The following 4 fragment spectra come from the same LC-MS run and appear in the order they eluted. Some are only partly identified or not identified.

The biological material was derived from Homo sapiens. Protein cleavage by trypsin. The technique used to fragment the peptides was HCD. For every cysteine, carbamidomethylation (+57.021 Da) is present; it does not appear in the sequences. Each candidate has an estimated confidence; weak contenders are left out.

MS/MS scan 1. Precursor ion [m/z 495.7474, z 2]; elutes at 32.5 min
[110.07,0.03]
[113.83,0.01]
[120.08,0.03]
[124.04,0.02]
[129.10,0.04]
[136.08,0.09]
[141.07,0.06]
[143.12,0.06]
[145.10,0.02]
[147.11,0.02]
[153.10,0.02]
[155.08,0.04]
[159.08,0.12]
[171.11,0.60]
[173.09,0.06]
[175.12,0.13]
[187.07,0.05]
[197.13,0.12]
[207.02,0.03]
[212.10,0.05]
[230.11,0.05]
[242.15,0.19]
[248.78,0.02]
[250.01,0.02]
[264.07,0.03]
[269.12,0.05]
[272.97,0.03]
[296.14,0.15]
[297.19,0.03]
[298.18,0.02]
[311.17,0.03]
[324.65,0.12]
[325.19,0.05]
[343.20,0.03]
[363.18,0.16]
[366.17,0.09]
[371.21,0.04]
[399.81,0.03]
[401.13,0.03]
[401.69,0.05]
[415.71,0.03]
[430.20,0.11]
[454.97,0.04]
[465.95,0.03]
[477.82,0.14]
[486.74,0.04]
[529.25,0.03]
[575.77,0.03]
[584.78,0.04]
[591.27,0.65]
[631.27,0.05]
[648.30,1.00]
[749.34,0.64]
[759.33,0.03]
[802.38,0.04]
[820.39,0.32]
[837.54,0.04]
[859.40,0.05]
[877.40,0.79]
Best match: LGATGPMGMR [almost certain]
Explained peaks:
internal TG-H2O: 141.07
a2: 143.12
internal AT-CO: 145.10
b2-H2O: 153.10
internal GP: 155.08
internal TG: 159.08
b2: 171.11
internal AT: 173.09
y1: 175.12
internal GAT-H2O: 212.10
internal GAT: 230.11
b3: 242.15
y5²⁺: 296.14
y6²⁺: 324.65
b4-H2O: 325.19
b4: 343.20
y3: 363.18
y7-H2O²⁺: 366.17
y8-H2O²⁺: 401.69
y9-H2O²⁺: 430.20
y5: 591.27
y6-NH3: 631.27
y6: 648.30
y7: 749.34
y8-H2O: 802.38
y8: 820.39
y9-H2O: 859.40
y9: 877.40

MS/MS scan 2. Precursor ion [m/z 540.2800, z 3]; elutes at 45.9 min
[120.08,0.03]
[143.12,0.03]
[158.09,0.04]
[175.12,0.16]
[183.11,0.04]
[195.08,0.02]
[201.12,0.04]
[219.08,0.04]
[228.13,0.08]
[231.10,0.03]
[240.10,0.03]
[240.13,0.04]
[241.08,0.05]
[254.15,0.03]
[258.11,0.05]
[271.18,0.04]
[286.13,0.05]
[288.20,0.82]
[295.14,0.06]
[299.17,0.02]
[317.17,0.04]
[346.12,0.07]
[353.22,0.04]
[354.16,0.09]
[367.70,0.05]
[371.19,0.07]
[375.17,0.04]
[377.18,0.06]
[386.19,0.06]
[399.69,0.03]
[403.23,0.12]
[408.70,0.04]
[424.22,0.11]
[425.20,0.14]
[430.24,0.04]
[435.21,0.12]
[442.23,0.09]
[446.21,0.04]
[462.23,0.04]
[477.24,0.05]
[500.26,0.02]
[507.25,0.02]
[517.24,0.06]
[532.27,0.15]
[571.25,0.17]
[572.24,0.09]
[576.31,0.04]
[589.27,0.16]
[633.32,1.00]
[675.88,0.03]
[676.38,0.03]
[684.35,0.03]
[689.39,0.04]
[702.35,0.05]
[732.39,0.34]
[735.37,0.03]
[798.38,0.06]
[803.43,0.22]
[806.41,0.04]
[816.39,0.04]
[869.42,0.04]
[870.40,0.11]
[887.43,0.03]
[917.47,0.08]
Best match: QELAM(+15.99)LNAVTEDLR [highly likely]
Explained peaks:
y1-NH3: 158.09
y1: 175.12
internal VT-H2O: 183.11
internal VT: 201.12
internal AM(+15.99): 219.08
internal LN: 228.13
internal TE: 231.10
b2-H2O: 240.10
b2-NH3: 241.08
b2: 258.11
y2-NH3: 271.18
y2: 288.20
internal LNA: 299.17
y5²⁺: 317.17
internal TED: 346.12
b3-NH3: 354.16
b3: 371.19
internal M(+15.99)LN: 375.17
y3: 403.23
b4-H2O: 424.22
b4-NH3: 425.20
b4: 442.23
internal AM(+15.99)LN: 446.21
y4: 532.27
b5-H2O: 571.25
b5-NH3: 572.24
b5: 589.27
y5: 633.32
b6: 702.35
y6: 732.39
b7-H2O: 798.38
y7: 803.43
b7: 816.39
b8-H2O: 869.42
b8-NH3: 870.40
b8: 887.43
y8: 917.47

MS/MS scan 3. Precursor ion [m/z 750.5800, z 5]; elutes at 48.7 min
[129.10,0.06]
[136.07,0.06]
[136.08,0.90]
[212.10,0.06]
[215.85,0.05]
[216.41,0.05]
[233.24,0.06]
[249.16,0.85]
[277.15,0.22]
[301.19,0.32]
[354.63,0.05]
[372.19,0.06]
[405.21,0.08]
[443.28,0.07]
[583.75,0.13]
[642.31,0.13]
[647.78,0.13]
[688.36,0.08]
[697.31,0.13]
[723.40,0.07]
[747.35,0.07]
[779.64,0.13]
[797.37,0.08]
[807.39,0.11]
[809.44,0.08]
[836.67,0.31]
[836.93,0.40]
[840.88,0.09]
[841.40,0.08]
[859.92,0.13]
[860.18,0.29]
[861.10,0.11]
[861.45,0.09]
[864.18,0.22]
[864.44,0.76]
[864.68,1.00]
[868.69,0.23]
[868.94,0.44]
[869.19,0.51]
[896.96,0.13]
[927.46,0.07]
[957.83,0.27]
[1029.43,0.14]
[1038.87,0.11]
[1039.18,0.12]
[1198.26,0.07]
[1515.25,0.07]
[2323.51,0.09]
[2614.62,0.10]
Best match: YLQTQGSVYKVSRLETTISTVVGAHEEEPEDGPK picked at isotope +1 [more likely than not] or YLQTQ(+0.98)GSVYKVSRLETTISTVVGAHEEEPEDGPK [less likely]
A deamidated peptide is hard to tell from a heavier isotope of the unmodified one.
Explained peaks, taking the likeliest candidate:
y1-H2O: 129.10
immonium Y: 136.08
a2: 249.16
b2: 277.15
y3: 301.19
internal QGSV: 372.19
b3: 405.21
y10²⁺: 583.75
y6: 642.31
y12²⁺: 647.78
y13²⁺: 697.31
y15²⁺: 797.37
y16²⁺: 840.88
y26³⁺: 957.83
y9: 1029.43
y29³⁺: 1038.87

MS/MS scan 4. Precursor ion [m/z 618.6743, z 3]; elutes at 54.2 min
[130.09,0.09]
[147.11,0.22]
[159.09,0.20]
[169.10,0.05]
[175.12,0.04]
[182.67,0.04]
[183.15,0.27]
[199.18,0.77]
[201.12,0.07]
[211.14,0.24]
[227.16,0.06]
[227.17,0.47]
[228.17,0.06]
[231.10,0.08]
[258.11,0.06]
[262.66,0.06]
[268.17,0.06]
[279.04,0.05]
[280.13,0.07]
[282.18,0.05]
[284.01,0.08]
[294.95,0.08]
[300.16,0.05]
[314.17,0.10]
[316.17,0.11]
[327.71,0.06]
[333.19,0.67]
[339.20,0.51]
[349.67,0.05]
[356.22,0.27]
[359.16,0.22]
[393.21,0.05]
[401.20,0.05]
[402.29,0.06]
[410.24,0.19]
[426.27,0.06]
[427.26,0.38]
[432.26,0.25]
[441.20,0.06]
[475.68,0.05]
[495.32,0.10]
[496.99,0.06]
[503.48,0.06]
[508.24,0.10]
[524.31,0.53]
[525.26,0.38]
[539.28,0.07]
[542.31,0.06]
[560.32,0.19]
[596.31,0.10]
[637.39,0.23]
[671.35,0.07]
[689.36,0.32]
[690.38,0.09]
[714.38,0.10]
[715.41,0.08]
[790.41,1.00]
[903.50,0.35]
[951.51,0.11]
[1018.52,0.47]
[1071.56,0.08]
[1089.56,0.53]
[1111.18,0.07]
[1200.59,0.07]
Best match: LLQ(+0.98)APLQADLTEQVWK [almost certain]
Explained peaks:
y1-NH3: 130.09
y1: 147.11
immonium W: 159.09
internal AP: 169.10
internal PL-CO: 183.15
a2: 199.18
internal PL: 211.14
b2: 227.17
internal TE: 231.10
internal EQ: 258.11
internal APL: 282.18
internal ADL: 300.16
internal LQ(+0.98)A: 314.17
y2-NH3: 316.17
y2: 333.19
internal PLQ: 339.20
b3: 356.22
internal TEQ: 359.16
internal ADLT: 401.20
internal APLQ: 410.24
b4: 427.26
y3: 432.26
b5: 524.31
y4: 560.32
b6: 637.39
y5-H2O: 671.35
y5: 689.36
y12²⁺: 714.38
y6: 790.41
y7: 903.50
b9: 951.51
y8: 1018.52
y9: 1089.56
y10-NH3: 1200.59